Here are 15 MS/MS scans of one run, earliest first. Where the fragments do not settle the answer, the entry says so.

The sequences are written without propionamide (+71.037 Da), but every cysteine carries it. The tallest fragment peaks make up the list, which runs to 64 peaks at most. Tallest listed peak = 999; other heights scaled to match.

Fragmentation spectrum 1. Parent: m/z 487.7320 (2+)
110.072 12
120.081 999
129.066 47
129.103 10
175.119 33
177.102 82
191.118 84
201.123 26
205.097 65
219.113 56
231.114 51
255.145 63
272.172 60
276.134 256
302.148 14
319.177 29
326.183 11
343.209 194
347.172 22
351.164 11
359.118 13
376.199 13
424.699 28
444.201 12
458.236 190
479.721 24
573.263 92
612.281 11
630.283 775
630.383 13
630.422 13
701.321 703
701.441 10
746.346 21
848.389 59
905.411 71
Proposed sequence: SLDEADAPR selected as M+1
Assignment confidence: 0.85
Peak labels:
175.12,y1
201.12,b2
255.15,y2-NH3
272.17,y2
326.18,y3-NH3
343.21,y3
458.24,y4

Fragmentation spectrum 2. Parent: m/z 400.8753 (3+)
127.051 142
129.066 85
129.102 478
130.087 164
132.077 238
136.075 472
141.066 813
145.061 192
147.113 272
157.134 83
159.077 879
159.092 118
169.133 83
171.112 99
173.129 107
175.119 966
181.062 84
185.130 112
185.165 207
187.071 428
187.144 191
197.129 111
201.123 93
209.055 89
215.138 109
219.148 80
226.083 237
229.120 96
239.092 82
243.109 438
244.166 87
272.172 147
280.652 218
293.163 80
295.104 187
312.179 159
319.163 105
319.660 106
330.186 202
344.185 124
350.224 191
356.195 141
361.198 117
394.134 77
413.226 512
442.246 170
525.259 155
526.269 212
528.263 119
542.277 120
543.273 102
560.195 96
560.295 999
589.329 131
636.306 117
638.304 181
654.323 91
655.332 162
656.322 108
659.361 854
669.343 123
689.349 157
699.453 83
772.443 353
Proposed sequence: GENQIVFTHR
Assignment confidence: 0.99
Peak labels:
159.08,a2
175.12,y1
187.07,b2
243.11,internal-NQ
280.65,y4 2+
312.18,y2
330.19,y5 2+
356.20,internal-NQI
413.23,y3
442.25,y7-NH3 2+
542.28,y4-H2O
543.27,y4-NH3
560.30,y4
659.36,y5
772.44,y6

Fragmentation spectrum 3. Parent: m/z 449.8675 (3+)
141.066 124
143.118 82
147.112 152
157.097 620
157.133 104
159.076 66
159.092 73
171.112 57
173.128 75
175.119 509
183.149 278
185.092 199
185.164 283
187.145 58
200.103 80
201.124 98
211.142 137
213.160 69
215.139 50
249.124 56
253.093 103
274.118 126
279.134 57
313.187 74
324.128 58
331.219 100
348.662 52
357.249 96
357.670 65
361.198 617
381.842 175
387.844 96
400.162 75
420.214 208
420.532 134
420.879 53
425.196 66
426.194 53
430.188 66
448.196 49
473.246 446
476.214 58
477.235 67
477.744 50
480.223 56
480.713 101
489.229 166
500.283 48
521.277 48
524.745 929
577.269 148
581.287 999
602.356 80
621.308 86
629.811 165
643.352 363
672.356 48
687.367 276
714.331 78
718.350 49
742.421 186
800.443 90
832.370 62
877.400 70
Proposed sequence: ADHFYHTDWR
Assignment confidence: 0.99
Peak labels:
159.08,a2
159.09,imm. W
175.12,y1
324.13,b3
348.66,y5-H2O 2+
357.67,y5 2+
361.20,y2
387.84,y8 3+
430.19,y6-H2O 2+
577.27,y4
714.33,y5
877.40,y6

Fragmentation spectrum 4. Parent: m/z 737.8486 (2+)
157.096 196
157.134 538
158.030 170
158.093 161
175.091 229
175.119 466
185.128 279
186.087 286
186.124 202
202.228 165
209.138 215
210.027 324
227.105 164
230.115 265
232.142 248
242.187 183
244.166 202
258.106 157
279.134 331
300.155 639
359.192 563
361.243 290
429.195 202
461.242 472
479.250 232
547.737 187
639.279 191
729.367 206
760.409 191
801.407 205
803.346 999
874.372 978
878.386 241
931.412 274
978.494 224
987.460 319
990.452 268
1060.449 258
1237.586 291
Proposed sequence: AIDLEQPNCADGR selected as M+2
Assignment confidence: 0.99
Peak labels:
157.13,a2
158.09,y1-NH3
175.12,y1
185.13,b2
232.14,y2
300.16,b3
803.35,y7
931.41,y8
1060.45,y9

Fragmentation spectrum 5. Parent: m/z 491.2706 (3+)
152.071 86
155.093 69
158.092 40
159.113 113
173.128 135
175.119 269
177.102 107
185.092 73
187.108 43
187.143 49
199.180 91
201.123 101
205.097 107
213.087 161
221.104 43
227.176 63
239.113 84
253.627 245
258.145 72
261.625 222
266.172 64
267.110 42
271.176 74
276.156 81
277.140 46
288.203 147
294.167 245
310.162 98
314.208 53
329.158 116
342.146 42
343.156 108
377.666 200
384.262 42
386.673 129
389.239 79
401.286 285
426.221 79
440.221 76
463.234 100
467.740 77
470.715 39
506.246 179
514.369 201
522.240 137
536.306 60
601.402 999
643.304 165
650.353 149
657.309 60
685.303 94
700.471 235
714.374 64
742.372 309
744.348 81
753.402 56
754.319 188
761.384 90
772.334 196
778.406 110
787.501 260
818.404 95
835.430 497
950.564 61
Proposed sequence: RHP(+15.99)DYSVSLLLR
Assignment confidence: 0.70
Peak labels:
158.09,y1-NH3
159.11,internal-SV-CO
173.13,internal-SL-CO
175.12,y1
187.11,internal-SV
199.18,internal-LL-CO
201.12,internal-SL
227.18,internal-LL
261.63,b4 2+
266.17,a2
271.18,y2-NH3
276.16,b2-H2O
277.14,b2-NH3
288.20,y2
294.17,b2
314.21,internal-SLL
343.16,b5 2+
377.67,b6-H2O 2+
384.26,y3-NH3
386.67,b6 2+
401.29,y3
470.72,b8-H2O 2+
514.37,y4
522.24,b4
601.40,y5
657.31,a5
685.30,b5
700.47,y6
754.32,b6-H2O
772.33,b6
787.50,y7
950.56,y8

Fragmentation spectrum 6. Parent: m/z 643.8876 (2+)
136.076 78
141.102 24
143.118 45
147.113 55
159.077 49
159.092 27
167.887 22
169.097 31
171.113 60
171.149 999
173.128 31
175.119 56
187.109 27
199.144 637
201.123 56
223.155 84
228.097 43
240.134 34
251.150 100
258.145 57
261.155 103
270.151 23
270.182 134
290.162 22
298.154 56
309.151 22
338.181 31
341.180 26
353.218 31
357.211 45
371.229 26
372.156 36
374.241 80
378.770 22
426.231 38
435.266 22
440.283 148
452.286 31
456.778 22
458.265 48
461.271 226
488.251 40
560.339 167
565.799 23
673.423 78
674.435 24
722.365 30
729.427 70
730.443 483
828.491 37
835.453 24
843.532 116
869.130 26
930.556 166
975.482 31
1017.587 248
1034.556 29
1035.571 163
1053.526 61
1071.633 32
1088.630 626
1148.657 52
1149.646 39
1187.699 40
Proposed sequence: VVASSLGLVSLGGK
Assignment confidence: 0.99
Peak labels:
143.12,internal-VA-CO
147.11,y1
159.08,internal-AS
171.11,internal-VA
171.15,a2
173.13,internal-SL-CO
187.11,y2-NH3
199.14,b2
201.12,internal-SL
240.13,internal-VAS-H2O
258.15,internal-VAS
261.16,y3
270.18,b3
357.21,b4
371.23,internal-SLGL
374.24,y4
426.23,b5-H2O
456.78,y10-H2O 2+
461.27,y5
560.34,y6
673.42,y7
730.44,y8
843.53,y9
930.56,y10
1017.59,y11
1088.63,y12
1187.70,y13

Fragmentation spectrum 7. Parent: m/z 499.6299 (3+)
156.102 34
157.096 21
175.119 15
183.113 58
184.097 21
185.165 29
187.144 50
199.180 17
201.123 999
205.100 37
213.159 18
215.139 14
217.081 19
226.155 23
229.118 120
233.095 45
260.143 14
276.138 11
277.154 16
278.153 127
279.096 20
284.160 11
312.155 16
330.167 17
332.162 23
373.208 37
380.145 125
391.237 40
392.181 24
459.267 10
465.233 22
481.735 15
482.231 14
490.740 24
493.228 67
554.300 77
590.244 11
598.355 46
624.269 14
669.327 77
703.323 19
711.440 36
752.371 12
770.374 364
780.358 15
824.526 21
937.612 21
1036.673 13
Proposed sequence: DITMVLILPKPEK
Assignment confidence: 0.95
Peak labels:
185.17,internal-VL-CO
187.14,internal-IT-CO
201.12,a2
205.10,internal-TM-CO
213.16,internal-VL
215.14,internal-IT
226.16,internal-PK
229.12,b2
233.10,internal-TM
312.16,b3-H2O
330.17,b3
332.16,internal-TMV
373.21,y3
598.36,y5
711.44,y6
824.53,y7
937.61,y8
1036.67,y9

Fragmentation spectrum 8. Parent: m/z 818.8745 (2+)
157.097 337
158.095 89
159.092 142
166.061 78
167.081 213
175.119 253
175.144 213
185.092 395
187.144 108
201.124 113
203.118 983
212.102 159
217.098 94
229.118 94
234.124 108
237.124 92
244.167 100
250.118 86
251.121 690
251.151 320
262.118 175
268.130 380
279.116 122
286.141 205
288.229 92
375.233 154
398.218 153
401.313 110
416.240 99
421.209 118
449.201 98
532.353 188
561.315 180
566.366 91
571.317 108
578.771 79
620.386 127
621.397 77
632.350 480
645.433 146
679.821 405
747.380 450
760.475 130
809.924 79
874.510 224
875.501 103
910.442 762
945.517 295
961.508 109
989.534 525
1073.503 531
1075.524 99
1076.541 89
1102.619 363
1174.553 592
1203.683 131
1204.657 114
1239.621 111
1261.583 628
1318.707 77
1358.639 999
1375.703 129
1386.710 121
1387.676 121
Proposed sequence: FMPSTYYDAWSLR
Assignment confidence: 0.99
Peak labels:
157.10,internal-PS-CO
159.09,imm. W
167.08,internal-PS-H2O
175.12,y1
185.09,internal-PS
201.12,internal-SL
251.12,a2
268.13,internal-PST-H2O
279.12,b2
286.14,internal-PST
375.23,y3
449.20,internal-PSTY
561.32,y4
578.77,y9-H2O 2+
632.35,y5
679.82,y11 2+
747.38,y6
910.44,y7
1073.50,y8
1174.55,y9
1261.58,y10
1358.64,y11

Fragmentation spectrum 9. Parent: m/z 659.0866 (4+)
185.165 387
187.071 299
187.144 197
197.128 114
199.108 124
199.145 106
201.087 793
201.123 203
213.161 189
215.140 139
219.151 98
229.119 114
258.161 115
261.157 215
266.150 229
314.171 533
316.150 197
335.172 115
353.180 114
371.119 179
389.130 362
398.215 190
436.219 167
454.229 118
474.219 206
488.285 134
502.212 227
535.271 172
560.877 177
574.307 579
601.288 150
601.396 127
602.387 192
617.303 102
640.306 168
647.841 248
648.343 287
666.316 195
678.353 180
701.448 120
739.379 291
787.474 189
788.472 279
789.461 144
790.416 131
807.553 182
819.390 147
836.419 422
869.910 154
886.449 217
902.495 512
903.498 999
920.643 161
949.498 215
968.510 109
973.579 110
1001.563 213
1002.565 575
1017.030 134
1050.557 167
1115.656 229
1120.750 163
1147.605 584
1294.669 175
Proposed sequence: ADSDIVPPASTWVFPTLGIMHHNK
Assignment confidence: 0.99
Peak labels:
187.07,b2
261.16,y2
266.15,internal-PPA
316.15,internal-SDI
353.18,internal-PPAS
371.12,b4-H2O
389.13,b4
398.22,y3
454.23,internal-PPAST
474.22,a5
502.21,b5
535.27,y4
574.31,y10 2+
601.29,b6
640.31,internal-PPASTW
647.84,y11 2+
648.34,y11 2+ 13C
666.32,y5
678.35,y18 3+
790.42,y13 2+
819.39,y7-NH3
836.42,y7
949.50,y8
968.51,y17 2+
1017.03,y18 2+
1050.56,y9
1147.61,y10
1294.67,y11

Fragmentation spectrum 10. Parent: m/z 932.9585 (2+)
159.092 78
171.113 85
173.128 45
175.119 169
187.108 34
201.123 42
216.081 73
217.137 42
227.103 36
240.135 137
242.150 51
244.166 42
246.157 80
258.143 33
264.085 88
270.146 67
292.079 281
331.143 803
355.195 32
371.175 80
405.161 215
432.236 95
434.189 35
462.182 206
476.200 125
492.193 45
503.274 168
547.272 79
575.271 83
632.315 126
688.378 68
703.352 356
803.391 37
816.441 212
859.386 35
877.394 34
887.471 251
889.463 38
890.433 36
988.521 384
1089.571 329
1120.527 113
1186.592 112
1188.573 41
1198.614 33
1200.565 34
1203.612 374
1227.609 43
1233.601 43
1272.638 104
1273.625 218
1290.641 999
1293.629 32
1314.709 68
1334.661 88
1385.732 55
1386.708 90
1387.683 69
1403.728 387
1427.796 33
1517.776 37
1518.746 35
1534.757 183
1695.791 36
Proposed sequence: AVCMVSNTTAIAEAWAR
Assignment confidence: 0.75
Peak labels:
159.09,imm. W
171.11,b2
175.12,y1
187.11,internal-VS
246.16,y2
405.16,internal-VCM
432.24,y3
476.20,b4
492.19,internal-CMVS
503.27,y4
547.27,a5
575.27,b5
632.32,y5
703.35,y6
816.44,y7
859.39,b8-H2O
877.39,b8
887.47,y8
988.52,y9
1089.57,y10
1186.59,y11-NH3
1203.61,y11
1233.60,b12
1272.64,y12-H2O
1273.63,y12-NH3
1290.64,y12

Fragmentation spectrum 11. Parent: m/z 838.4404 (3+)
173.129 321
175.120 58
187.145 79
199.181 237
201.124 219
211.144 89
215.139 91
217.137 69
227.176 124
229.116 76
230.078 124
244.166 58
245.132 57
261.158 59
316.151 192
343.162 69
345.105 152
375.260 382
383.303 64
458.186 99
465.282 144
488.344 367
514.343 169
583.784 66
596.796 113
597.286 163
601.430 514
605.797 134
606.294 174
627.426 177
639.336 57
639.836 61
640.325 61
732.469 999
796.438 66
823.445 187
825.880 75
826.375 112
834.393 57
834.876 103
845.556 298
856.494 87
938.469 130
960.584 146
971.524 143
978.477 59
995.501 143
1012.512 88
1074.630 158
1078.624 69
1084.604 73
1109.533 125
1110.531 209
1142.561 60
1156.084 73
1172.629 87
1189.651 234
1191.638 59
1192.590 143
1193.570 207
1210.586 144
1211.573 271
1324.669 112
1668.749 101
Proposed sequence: SLDLQQNEISKIESEAFFGLNK selected as M+3
Assignment confidence: 0.40
Could also be: SLDLQQN(+0.98)EISKIESEAFFGLNK selected as M+2 [0.10]
Peak labels for the leading candidate:
173.13,a2
201.12,b2
261.16,y2
316.15,b3
796.44,y7
1012.51,y9

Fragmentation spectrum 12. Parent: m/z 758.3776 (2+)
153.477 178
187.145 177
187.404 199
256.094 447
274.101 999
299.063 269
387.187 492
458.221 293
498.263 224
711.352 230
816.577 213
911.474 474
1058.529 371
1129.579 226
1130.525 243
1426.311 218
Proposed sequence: (+27.99)-STGLAFSLYQAMAK
Assignment confidence: 0.40
Peak labels:
256.09,b3-H2O
274.10,b3
387.19,b4
458.22,b5
711.35,y6
911.47,y8
1058.53,y9
1129.58,y10

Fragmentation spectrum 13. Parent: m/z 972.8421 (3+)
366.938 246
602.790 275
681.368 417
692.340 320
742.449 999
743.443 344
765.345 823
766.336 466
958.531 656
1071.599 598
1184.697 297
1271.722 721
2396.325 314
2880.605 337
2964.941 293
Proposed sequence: FMCAQLPNQVLESISIIDTPGILSGAK
Assignment confidence: 0.60
Peak labels:
742.45,y8
765.35,b6
958.53,y10
1071.60,y11
1184.70,y12
1271.72,y13

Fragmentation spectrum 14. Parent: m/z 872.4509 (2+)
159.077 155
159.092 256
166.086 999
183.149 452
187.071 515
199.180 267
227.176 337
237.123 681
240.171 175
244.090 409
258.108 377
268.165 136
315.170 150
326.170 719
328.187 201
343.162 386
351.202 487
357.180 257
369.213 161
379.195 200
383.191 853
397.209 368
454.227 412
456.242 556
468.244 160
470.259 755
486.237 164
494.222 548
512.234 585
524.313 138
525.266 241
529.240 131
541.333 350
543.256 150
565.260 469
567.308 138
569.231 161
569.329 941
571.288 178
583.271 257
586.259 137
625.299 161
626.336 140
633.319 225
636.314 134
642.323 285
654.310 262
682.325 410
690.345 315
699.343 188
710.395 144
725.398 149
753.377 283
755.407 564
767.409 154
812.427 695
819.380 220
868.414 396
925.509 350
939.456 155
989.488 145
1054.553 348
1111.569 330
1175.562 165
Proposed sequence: LIQDVWGIEGPIDAAF
Assignment confidence: 0.99
Peak labels:
159.09,imm. W
166.09,y1
199.18,a2
227.18,b2
237.12,y2
258.11,internal-DAA
268.17,internal-GPI
326.17,internal-PID
343.16,internal-QDV
383.19,internal-GPID
397.21,internal-IEGP
456.24,internal-IQDV
468.24,internal-PIDAA
470.26,b4
486.24,internal-WGIE
529.24,internal-QDVW
541.33,a5
569.33,b5
633.32,y6
690.35,y7
755.41,b6
812.43,b7
819.38,y8
925.51,b8
989.49,y10
1054.55,b9
1111.57,b10
1175.56,y11

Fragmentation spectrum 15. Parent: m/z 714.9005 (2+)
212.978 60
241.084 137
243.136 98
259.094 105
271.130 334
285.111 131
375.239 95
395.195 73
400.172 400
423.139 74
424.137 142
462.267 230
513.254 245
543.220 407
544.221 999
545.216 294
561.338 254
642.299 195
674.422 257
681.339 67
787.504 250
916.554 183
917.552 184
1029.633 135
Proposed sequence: (+27.99)-LEELELLVSSLR
Assignment confidence: 0.90
Peak labels:
241.08,internal-EE-H2O
243.14,a2
259.09,internal-EE
271.13,b2
375.24,y3
400.17,b3
462.27,y4
513.25,b4
561.34,y5
642.30,b5
674.42,y6
787.50,y7
916.55,y8
917.55,y8 13C
1029.63,y9

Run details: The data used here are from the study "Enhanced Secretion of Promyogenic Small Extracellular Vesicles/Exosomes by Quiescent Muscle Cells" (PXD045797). Source organism: Mus musculus. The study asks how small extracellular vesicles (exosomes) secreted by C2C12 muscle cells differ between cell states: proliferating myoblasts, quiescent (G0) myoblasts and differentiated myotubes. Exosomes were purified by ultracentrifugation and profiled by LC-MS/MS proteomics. Experimental condition: strain: C2C12A2 myoblast subclone; material: small extracellular vesicles (exosomes) from culture supernatant; extract: ultracentrifugation exosome pellet, SDS-PAGE in-gel trypsin digest. Peptides were generated by digestion with trypsin. MS instrument: Orbitrap Exploris 240 | fragmentation: HCD.